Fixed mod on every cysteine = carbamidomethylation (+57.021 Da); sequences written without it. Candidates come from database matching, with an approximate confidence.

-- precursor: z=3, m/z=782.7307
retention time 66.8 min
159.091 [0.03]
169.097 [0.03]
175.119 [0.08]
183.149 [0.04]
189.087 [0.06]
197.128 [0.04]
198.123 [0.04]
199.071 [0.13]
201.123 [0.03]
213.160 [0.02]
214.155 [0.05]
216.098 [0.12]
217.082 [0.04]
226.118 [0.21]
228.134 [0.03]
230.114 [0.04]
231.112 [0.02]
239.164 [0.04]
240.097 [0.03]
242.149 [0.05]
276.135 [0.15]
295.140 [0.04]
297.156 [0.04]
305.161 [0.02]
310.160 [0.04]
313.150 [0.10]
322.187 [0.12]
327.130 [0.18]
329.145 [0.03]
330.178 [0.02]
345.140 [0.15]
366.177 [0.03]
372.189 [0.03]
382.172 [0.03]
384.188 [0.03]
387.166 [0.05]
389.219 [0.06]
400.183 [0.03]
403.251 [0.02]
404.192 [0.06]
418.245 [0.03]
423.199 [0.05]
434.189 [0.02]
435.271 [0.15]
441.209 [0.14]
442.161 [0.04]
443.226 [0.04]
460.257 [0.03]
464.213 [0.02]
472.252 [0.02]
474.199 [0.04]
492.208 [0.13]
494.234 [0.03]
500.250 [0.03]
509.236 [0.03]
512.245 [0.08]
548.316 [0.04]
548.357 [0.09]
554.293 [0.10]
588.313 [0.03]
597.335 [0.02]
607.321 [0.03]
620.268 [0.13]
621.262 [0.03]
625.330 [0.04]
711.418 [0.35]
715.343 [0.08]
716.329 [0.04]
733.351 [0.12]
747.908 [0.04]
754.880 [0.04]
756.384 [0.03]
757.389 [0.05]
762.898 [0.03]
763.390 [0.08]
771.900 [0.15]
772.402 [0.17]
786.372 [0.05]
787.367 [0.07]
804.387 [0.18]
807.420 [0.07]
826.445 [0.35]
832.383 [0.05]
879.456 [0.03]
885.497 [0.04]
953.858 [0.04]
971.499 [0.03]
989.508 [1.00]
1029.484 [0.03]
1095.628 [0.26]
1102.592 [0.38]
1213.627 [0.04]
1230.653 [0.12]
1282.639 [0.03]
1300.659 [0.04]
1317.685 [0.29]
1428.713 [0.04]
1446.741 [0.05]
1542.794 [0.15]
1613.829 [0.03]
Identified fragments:
- AP internal, 169.097
- y1+, 175.119
- a2+, 189.087
- PQ-CO internal, 198.123
- b2-H2O+, 199.071
- QI-CO internal, 214.155
- QS internal, 216.098
- b2+, 217.082
- PQ internal, 226.118
- TQ internal, 230.114
- QI internal, 242.149
- QF internal, 276.135
- PQS-H2O internal, 295.140
- APQ internal, 297.156
- y2-NH3+, 305.161
- PQS internal, 313.150
- y2+, 322.187
- b3-H2O+, 327.130
- b3+, 345.140
- APQS internal, 384.188
- FQI internal, 389.219
- QFQ internal, 404.192
- y3-NH3+, 418.245
- y3+, 435.271
- PQSQ internal, 441.209
- YDY internal, 442.161
- FQIA internal, 460.257
- a4+, 464.213
- b4-H2O+, 474.199
- b4+, 492.208
- y4+, 548.357
- PQSQI internal, 554.293
- y9-NH3++, 607.321
- b5+, 620.268
- y5+, 711.418
- b6-H2O+, 715.343
- b6-NH3+, 716.329
- b6+, 733.351
- y12-H2O++, 762.898
- y12-NH3++, 763.390
- y12++, 771.900
- y12++ iso1, 772.402
- b7-H2O+, 786.372
- b7-NH3+, 787.367
- b7+, 804.387
- y13++, 807.420
- y6+, 826.445
- y7-H2O+, 971.499
- y7+, 989.508
- y8+, 1102.592
- y9-NH3+, 1213.627
- y9+, 1230.653
- y10-NH3+, 1300.659
- y10+, 1317.685
- y11-NH3+, 1428.713
- y12+, 1542.794
- y13+, 1613.829
Interpretation: DTQFQIAPQSQIYDYILFR [firm, 99%]
Chemical formula: C109H160N26O32
Monoisotopic mass: 2345.1692 Da
Share of listed intensity explained: 79%
Cleavages seen: 16 of 18
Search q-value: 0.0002
Species: Drosophila melanogaster

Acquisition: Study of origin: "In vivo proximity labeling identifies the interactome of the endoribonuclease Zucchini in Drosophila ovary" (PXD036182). This sample is of Drosophila melanogaster origin. Sample conditions: material: ovary; extract: streptavidin-enriched biotinylated peptides. The sample was digested using trypsin. Acquisition details: instrument Orbitrap Eclipse, fragmentation HCD.